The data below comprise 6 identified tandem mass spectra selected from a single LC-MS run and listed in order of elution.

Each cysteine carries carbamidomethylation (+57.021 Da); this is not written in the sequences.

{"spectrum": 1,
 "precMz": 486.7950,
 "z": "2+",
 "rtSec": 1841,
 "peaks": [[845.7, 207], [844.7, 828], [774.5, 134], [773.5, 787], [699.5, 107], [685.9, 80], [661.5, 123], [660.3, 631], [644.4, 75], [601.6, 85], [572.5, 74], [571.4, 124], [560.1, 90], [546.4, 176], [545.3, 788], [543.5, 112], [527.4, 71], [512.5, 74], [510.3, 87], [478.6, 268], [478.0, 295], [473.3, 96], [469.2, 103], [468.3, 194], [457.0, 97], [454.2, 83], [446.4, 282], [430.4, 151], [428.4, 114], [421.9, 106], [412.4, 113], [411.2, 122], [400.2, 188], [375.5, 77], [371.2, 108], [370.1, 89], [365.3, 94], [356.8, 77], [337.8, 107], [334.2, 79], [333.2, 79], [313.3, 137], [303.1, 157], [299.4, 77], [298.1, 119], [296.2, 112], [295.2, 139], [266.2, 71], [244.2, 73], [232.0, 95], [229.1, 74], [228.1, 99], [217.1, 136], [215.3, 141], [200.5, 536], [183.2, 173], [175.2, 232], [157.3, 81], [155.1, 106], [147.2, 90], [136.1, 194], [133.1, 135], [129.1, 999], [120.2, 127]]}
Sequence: KALDVLTGR, confident, 99%
Precursor mass error: -1.0 ppm
Bond coverage: 7 of 8
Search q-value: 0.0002
Interpreted peaks:
ion	m/z
y8	844.7
y5	545.3
y7	773.5
y6	660.3
b2	200.5
prec-H2O^2	478.0
y4	446.4
y1	175.2
y8+i	845.7
y5+i	546.4
b2-NH3	183.2
b3-H2O	295.2
b3	313.3
y7+i	774.5
b4-NH3	411.2
b4	428.4
y1-H2O	157.3
y3	333.2

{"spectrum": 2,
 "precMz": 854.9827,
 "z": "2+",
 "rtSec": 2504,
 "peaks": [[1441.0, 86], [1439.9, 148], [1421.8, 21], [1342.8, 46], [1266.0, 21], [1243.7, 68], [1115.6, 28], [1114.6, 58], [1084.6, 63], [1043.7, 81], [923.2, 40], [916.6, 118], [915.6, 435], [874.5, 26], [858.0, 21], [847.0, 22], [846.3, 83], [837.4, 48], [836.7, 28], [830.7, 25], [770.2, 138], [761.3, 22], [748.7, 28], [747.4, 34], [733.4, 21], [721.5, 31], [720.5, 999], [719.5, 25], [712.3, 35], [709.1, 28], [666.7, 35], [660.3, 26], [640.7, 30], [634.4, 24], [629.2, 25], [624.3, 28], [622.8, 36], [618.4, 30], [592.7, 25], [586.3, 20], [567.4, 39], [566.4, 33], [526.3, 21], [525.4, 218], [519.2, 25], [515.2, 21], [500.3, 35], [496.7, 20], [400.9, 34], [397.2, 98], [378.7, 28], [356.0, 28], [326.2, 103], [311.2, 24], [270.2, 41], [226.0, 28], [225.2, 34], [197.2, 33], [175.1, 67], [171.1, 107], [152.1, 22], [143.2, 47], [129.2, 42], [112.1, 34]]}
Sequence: AVVPVEAKPVTVTGADR, confident, 99%
Precursor mass error: -0.6 ppm
Bond coverage: 11 of 16
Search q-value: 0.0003
Interpreted peaks:
ion	m/z
y14^2	720.5
y9	915.6
y14	1439.9
y15^2	770.2
y9+i	916.6
b2	171.1
y14+i	1441.0
prec-H2O^2	846.3
y10	1043.7
y12	1243.7
y1	175.1
y11	1114.6
a2	143.2
y13	1342.8
b3	270.2
a6	567.4
y6	618.4
y11+i	1115.6
b9-NH3	874.5
y7	719.5
y5	519.2
y14-H2O	1421.8

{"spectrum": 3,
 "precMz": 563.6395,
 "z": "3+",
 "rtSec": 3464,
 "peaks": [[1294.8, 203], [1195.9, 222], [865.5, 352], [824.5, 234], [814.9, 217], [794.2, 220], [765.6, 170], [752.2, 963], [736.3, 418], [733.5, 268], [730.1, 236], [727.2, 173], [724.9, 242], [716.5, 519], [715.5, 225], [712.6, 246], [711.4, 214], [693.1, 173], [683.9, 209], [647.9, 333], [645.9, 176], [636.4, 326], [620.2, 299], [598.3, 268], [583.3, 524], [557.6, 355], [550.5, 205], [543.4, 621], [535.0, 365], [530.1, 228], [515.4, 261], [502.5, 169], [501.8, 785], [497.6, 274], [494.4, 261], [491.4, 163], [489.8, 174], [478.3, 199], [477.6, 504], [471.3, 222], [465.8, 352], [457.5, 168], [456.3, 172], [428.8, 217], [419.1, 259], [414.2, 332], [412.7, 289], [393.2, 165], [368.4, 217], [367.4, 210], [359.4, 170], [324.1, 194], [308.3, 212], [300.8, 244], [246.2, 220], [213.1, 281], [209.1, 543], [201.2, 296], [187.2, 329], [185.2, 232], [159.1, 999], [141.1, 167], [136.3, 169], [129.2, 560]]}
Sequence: SVAHVIEEIKYCLK, confident, 99%
Precursor mass error: -0.0 ppm
Bond coverage: 10 of 13
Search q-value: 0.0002
Interpreted peaks:
ion	m/z
a2	159.1
y12^2	752.2
y12^3	501.8
y1-H2O	129.2
y4	583.3
y11^2	716.5
y7^2 or b12^3	477.6
b7	736.3
y13^3	535.0
prec-H2O^3	557.6
b8	865.5
y10^2	647.9
b2	187.2
y6^2	412.7
y9^2	598.3
b5	494.4
y6	824.5
b12^2	715.5
y9	1195.9
y5	711.4
y10	1294.8
b9^2	489.8
imm(Y)	136.3

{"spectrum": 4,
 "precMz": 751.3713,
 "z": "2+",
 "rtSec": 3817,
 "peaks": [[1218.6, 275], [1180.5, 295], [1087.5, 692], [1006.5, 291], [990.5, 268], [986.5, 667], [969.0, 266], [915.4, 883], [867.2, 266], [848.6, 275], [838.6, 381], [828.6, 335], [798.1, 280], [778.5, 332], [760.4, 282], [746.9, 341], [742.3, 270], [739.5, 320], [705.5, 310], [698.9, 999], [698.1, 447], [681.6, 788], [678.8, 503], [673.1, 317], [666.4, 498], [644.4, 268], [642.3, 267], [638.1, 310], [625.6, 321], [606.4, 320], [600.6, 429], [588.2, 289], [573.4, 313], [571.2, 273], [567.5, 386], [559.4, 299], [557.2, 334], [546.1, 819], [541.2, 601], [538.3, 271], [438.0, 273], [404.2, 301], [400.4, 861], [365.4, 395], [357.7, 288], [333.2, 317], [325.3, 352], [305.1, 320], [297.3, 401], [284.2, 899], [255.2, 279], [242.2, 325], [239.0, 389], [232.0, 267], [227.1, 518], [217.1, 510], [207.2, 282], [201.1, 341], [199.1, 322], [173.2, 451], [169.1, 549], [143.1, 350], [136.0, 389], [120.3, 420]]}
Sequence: GLLMTAYANYEGAK, confident, 99%
Precursor mass error: -0.1 ppm
Bond coverage: 6 of 13
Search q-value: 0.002
Interpreted peaks:
ion	m/z
b3	284.2
y8	915.4
y10	1087.5
y9	986.5
y12^2	666.4
imm(Y)	136.0
a2	143.1
y4	404.2
a6	559.4
y11	1218.6
prec-H2O^2	742.3

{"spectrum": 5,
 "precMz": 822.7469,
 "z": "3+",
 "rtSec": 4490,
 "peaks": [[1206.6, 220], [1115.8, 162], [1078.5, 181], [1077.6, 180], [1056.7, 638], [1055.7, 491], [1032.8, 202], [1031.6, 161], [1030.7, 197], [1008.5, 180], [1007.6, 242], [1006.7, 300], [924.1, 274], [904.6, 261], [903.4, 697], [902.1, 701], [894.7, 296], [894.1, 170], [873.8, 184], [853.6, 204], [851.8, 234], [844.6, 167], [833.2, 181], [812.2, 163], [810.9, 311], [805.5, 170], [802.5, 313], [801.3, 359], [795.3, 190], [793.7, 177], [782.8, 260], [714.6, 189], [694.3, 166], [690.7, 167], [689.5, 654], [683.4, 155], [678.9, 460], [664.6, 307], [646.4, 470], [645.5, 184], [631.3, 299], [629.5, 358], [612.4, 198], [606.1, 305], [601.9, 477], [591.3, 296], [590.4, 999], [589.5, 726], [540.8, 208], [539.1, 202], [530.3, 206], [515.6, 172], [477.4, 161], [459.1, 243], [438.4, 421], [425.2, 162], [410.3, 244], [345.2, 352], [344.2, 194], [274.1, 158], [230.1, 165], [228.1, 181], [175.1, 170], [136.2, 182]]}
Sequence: HAGGPWETGLAETQQTLVMNGLR, confident, 99%
Precursor mass error: +2.7 ppm
Bond coverage: 10 of 22
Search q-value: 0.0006
Interpreted peaks:
ion	m/z
y5	590.4
y8	903.4
y6	689.5
y3	345.2
b10	1006.7
y11^2	631.3
y5+i	591.3
y8+i	904.6
b15^2	782.8
y4	459.1
b10+i	1007.6
b12	1206.6
b11-H2O^2	530.3
b13-H2O^2	645.5
b16^2	833.2
b11	1077.6
y1	175.1
y6+i	690.7

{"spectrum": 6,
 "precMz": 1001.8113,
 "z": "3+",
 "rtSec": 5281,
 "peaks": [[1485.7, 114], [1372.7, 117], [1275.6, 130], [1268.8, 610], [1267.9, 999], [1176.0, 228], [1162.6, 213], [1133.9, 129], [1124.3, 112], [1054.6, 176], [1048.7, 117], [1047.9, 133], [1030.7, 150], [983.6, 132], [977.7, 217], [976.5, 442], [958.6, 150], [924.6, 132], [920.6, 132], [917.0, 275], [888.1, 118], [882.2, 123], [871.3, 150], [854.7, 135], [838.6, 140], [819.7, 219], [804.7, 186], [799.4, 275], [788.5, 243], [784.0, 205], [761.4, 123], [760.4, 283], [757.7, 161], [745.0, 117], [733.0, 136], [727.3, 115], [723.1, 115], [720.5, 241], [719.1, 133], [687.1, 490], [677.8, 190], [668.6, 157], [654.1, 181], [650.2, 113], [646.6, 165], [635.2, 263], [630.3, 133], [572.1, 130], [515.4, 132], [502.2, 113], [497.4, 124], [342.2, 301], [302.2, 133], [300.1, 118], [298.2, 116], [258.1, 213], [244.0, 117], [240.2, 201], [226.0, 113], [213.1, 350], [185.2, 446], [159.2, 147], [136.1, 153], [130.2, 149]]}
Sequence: IVEQPSDEDREWFPDIAGTGDAMGVLR, fairly confident, 90%
Precursor mass error: +1.4 ppm
Bond coverage: 9 of 26
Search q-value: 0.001
Interpreted peaks:
ion	m/z
y23^2	1267.9
y14^2	687.1
a2	185.2
y10	976.5
b2	213.1
b3	342.2
y15^2	760.4
y21^2	1176.0
y14-H2O^2	677.8
imm(W)	159.2
y13	1275.6
y7	761.4
y14	1372.7

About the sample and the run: Biological source: Methylorubrum extorquens PA1. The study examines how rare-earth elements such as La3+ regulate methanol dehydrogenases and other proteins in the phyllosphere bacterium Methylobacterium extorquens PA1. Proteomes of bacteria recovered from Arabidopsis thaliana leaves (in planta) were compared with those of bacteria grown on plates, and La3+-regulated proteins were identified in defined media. Sample details: strain: PA1; material: bacterial cells. Peptides were produced with trypsin as the protease. Spectra from Orbitrap Fusion, fragmentation method HCD. Fragment m/z values are accurate only to about 0.5.